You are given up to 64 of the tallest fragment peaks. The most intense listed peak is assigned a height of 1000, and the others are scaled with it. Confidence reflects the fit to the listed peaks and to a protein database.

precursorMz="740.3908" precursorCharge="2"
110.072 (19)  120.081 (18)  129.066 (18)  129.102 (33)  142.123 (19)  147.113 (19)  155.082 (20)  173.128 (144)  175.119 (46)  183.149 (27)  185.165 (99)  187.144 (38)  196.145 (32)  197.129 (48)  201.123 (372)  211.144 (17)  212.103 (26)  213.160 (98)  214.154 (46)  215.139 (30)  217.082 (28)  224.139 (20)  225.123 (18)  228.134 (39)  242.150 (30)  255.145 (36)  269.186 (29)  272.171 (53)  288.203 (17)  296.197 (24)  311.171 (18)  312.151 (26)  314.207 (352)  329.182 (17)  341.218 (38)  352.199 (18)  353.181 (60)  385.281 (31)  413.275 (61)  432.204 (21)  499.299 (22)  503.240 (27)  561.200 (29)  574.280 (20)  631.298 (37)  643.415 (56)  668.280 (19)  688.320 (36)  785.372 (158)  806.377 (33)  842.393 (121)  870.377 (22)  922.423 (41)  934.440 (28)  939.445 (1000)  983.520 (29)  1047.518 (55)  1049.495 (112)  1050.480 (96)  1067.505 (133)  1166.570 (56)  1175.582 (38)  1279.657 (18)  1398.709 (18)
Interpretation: TVLVQPGPGGAAC[+57.0215]PR
Assignment confidence: 99%
Other possibilities: none found
PTMs: carbamidomethylation on C13; Elemental formula: C63H106N20O19S; Theoretical neutral mass: 1478.7664 Da; Error: +0.4 ppm; Share of listed intensity explained: 75%; Backbone bonds with an ion: 13 of 14; From protein: Spondin-1 (LOC118263364, A0A9R0E9Z2); Location: 741-755; Species: Spodoptera frugiperda; Residues whose order the peaks leave open: T1-V2
Matched peaks: 939.445 y10+, 201.123 b2+, 314.207 b3+, 785.372 y8+, 173.128 a2+, 1067.505 y11+, 842.393 y9+, 185.165 int(VL-CO), 213.160 int(VL), 1050.480 y11-NH3+, 413.275 b4+, 1166.570 y12+, 272.171 y2+, 175.119 y1+, 922.423 y10-NH3+, 228.134 int(VQ), 341.218 int(LVQ), 631.298 y6+, 255.145 y2-NH3+, 688.320 y7+, 385.281 a4+, 503.240 y4+, 212.103 int(GPG), 296.197 b3-H2O+, 432.204 y3+, 574.280 y5+, 155.082 int(PG), 129.066 int(GA), 1279.657 y13+

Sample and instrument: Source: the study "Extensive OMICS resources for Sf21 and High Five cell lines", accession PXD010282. The study covers Spodoptera frugiperda and Trichoplusia ni. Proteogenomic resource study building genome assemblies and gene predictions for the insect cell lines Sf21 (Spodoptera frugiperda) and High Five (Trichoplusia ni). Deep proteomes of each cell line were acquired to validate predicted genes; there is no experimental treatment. Experimental condition: strain: Sf21; material: cells; extract: tryptic peptides, high pH reversed-phase prefractionated; method: MaxQuant Andromeda peak list, HCD FTMS. Peptides were generated by digestion with trypsin. Processing: isotope clusters collapsed and converted to charge 1; other peaks left as measured.